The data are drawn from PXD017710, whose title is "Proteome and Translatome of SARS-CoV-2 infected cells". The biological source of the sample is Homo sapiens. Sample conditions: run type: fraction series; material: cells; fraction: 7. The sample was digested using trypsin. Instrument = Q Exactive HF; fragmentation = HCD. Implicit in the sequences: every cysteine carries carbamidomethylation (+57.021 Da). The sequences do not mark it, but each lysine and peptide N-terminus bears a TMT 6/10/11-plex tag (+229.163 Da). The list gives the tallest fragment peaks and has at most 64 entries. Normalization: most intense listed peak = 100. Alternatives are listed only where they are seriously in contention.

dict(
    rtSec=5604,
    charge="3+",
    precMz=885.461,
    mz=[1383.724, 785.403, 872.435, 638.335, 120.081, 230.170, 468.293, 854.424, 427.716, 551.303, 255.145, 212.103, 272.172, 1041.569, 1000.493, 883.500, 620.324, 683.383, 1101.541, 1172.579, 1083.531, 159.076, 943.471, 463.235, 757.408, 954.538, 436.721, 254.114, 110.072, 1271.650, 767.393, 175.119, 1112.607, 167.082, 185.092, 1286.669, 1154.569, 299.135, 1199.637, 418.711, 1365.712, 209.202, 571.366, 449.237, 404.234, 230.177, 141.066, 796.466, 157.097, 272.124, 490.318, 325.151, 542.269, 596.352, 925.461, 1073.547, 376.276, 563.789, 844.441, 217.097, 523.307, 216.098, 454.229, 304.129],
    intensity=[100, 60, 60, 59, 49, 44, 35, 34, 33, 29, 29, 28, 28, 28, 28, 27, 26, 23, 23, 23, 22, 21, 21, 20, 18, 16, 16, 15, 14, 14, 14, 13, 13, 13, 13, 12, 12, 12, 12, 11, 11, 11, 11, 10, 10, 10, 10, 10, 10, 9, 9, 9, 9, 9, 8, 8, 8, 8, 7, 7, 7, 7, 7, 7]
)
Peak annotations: 175.119 -> y1 +R, 272.172 -> y2 +P, 468.293 -> y4 +PV, 596.352 -> y5 +Q, 683.383 -> y6 +S, 796.466 -> y7 +L, 883.500 -> y8 +S, 954.538 -> y9 +A, 1041.569 -> y10 +S, 1112.607 -> y11 +A, 1199.637 -> y12 +S, 1286.669 -> y13 +S, 1383.724 -> y14 +P, 404.234 -> b2 +SS, 551.303 -> b3 +F, 638.335 -> b4 +S, 785.403 -> b5 +F, 872.435 -> b6 +S, 943.471 -> b7 +A, 1000.493 -> b8 +G, 1101.541 -> b9 +T, 1172.579 -> b10 +A, 1271.650 -> b11 +V, 255.145 -> y2-NH3, 1365.712 -> y14-H2O, 620.324 -> b4-H2O, 767.393 -> b5-H2O, 854.424 -> b6-H2O, 925.461 -> b7-H2O, 1083.531 -> b9-H2O, 1154.569 -> b10-H2O, 523.307 -> a3, 757.408 -> a5, 844.441 -> a6, 1073.547 -> a9, 141.066 -> internal SA-H2O, 157.097 -> internal PS-CO, 159.076 -> internal SA, 167.082 -> internal PS-H2O, 185.092 -> internal PS, 216.098 -> internal SQ, 254.114 -> internal PSS-H2O, 272.124 -> internal PSS, 120.081 -> imm. F, 230.170 -> cleaved tag
Proposed peptide: SSFSFSAGTAVPSSASASLSQPVPR 99%
Modifications: only the fixed ones; Elemental formula: C113[13C]4H185N30[15N]O39; Monoisotopic mass: 2653.3550 Da; Matched intensity: 81%; Bonds covered: 22 of 24; Protein match: Lysine-specific demethylase RSBN1L (RSBN1L, Q6PCB5); Protein positions: 102-126; Protein's organism: Homo sapiens; Order not fixed by the main ion series: S1-S2, P22-V23